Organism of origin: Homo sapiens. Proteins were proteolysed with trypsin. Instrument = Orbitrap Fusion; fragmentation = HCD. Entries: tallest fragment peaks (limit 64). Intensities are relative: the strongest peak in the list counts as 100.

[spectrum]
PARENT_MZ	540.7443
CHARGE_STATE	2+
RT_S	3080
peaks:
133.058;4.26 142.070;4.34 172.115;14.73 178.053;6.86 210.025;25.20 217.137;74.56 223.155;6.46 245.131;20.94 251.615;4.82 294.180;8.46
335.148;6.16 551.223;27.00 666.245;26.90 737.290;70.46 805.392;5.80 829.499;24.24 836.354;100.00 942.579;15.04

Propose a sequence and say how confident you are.
MIVADSEC(+57.02)R
Confidence in the match: 99%

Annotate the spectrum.
335.148 y2, 551.223 y4, 666.245 y5, 737.290 y6, 836.354 y7, 245.131 b2, 217.137 a2